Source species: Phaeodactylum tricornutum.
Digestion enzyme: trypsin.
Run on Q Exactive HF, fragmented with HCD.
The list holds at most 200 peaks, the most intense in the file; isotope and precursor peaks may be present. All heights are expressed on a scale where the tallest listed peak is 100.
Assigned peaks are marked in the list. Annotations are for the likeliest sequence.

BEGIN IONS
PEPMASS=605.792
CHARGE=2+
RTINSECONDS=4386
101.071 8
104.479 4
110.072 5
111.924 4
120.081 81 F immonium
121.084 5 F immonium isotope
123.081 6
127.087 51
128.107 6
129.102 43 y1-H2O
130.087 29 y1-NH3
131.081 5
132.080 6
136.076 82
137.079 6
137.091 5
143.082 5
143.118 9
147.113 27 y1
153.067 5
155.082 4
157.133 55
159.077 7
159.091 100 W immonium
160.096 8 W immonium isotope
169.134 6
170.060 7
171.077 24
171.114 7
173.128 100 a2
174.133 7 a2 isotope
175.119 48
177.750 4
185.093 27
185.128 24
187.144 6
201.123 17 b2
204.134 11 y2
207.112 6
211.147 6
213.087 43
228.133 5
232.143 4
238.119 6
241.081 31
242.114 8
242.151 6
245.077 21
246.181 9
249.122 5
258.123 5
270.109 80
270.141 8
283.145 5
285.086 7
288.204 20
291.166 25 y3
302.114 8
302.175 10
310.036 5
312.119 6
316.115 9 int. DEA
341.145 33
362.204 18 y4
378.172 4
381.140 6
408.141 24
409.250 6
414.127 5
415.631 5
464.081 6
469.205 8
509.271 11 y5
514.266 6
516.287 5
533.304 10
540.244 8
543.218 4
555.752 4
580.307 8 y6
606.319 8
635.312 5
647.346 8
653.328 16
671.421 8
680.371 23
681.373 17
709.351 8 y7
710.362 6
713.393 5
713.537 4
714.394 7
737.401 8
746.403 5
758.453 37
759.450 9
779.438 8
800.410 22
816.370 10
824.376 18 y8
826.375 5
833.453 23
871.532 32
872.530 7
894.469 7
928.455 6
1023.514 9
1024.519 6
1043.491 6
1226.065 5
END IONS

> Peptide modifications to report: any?
The answer is no.

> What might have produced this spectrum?
SLWDEAFASGK
Match confidence: 99%
Also possible: none close

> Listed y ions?
y1, y2, y3, y4, y5, y6, y7 and y8.